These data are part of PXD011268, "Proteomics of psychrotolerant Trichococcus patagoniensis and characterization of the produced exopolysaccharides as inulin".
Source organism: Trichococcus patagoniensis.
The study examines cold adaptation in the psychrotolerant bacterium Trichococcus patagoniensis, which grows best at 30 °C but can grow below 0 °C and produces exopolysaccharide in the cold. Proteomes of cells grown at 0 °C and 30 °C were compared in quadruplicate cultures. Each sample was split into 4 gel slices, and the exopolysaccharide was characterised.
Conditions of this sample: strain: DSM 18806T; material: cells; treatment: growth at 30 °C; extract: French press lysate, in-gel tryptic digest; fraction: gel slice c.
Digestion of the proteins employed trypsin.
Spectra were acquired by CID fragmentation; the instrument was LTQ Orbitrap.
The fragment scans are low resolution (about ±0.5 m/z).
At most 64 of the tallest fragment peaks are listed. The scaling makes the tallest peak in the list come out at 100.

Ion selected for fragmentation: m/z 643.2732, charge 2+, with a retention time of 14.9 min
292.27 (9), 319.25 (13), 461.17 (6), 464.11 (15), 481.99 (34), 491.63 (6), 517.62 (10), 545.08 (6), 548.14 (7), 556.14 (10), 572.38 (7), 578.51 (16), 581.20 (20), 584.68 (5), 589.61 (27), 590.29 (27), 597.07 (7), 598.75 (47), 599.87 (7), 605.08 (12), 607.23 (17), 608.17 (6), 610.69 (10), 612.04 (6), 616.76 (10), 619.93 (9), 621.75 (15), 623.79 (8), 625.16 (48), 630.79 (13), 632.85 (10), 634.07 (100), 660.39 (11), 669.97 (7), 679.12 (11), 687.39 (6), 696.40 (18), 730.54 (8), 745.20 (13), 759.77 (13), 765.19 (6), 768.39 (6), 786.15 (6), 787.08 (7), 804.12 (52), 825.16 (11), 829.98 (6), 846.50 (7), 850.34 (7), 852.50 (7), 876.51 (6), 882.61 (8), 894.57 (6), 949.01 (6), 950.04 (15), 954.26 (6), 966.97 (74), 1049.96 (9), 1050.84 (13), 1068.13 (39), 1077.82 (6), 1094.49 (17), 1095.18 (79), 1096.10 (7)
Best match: GC(+57.02)NEEDVYKTA (almost certain)
Mods: carbamidomethylation on C2 | Elemental formula: C52H80N14O22S | Calculated monoisotopic mass: 1284.5292 Da | Precursor error: +2.0 ppm | Bonds covered: 9 of 10 | Source protein: Phosphate acetyltransferase (C8U37_12332, A0A2T5IBR3) | Position in protein: 341-351 | Precursor neutral mass: 1284.532 Da | Specificity: one end was not made by the enzyme
Explained peaks:
292.27 9 n/a
319.25 13 y_3
461.17 6 b_4
464.11 15 y_4-H2O
481.99 34 y_4
491.63 6 n/a
517.62 10 n/a
545.08 6 n/a
548.14 7 n/a
556.14 10 n/a
572.38 7 n/a
578.51 16 n/a
581.20 20 y_5
584.68 5 n/a
589.61 27 n/a
590.29 27 n/a
597.07 7 n/a
598.75 47 b_10++
599.87 7 n/a
605.08 12 n/a
607.23 17 n/a
608.17 6 n/a
610.69 10 n/a
612.04 6 n/a
616.76 10 n/a
619.93 9 n/a
621.75 15 n/a
623.79 8 n/a
625.16 48 n/a
630.79 13 n/a
632.85 10 n/a
634.07 100 prec-H2O++
660.39 11 n/a
669.97 7 n/a
679.12 11 y_6-NH3
687.39 6 n/a
696.40 18 y_6
730.54 8 n/a
745.20 13 n/a
759.77 13 n/a
765.19 6 n/a
768.39 6 n/a
786.15 6 b_7-H2O
787.08 7 b_7-NH3
804.12 52 b_7
825.16 11 y_7
829.98 6 n/a
846.50 7 n/a
850.34 7 n/a
852.50 7 n/a
876.51 6 n/a
882.61 8 n/a
894.57 6 n/a
949.01 6 n/a
950.04 15 b_8-NH3
954.26 6 y_8
966.97 74 b_8
1049.96 9 n/a
1050.84 13 n/a
1068.13 39 y_9
1077.82 6 n/a
1094.49 17 n/a
1095.18 79 b_9
1096.10 7 b_9 isotope